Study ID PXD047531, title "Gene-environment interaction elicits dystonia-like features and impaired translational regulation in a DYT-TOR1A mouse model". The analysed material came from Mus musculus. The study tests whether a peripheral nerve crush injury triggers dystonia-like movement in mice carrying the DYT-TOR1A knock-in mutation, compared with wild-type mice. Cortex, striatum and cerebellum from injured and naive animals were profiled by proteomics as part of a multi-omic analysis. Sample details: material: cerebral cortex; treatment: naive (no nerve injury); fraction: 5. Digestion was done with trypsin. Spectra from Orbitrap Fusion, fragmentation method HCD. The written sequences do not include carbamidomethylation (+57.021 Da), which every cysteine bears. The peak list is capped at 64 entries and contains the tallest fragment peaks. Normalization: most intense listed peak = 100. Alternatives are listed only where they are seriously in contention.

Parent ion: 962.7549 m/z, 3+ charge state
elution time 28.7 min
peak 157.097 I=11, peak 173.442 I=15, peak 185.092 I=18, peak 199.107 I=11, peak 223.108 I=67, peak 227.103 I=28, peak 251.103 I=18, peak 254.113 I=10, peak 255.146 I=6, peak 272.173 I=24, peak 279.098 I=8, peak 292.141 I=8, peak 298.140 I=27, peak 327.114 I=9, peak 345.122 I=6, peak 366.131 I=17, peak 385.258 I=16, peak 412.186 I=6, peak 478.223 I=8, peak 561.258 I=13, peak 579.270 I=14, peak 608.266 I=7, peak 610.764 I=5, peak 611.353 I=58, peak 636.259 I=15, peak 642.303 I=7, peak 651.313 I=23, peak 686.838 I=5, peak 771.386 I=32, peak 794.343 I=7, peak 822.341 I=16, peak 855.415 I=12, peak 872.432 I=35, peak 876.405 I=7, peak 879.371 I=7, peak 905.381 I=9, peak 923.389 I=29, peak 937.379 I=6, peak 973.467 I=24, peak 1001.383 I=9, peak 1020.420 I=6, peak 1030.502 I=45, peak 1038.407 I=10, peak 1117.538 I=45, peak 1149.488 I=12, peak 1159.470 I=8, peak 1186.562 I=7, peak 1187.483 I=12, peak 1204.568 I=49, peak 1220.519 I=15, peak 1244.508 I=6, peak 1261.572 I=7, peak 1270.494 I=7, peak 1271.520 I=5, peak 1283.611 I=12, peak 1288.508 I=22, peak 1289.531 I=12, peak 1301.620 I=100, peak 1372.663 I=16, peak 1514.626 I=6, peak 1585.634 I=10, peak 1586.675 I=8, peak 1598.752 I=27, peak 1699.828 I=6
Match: SYDPSCPGHWTPEAPSSGTTCPELPR
ID confidence: very high, 99%
Error: +1.5 ppm
Backbone bonds with an ion: 14 of 25
Source protein: Nucleolar protein 3 (Nol3, Q9D1X0)
Protein's organism: Mus musculus
Peak annotations: internal PS-CO (157.097) | internal PS (185.092) | internal TP (199.107) | a2 (223.108) | internal PE (227.103) | b2 (251.103) | y2-NH3 (255.146) | y2 (272.173) | internal YD (279.098) | internal PGH (292.141) | internal PEA (298.140) | internal PSC-H2O (327.114) | internal PSC (345.122) | b3 (366.131) | y3 (385.258) | internal PGHW (478.223) | internal PGHWT (579.270) | y5 (611.353) | internal PSCPGH (636.259) | y12-H2O^2+ (642.303) | y12^2+ (651.313) | y13^2+ (686.838) | y6 (771.386) | y7 (872.432) | b9 (1001.383) | y9 (1030.502) | y10 (1117.538) | y11-H2O (1186.562) | y11 (1204.568) | b11-H2O (1270.494) | y12-H2O (1283.611) | b11 (1288.508) | y12 (1301.620) | y13 (1372.663) | b14 (1585.634) | y15 (1598.752)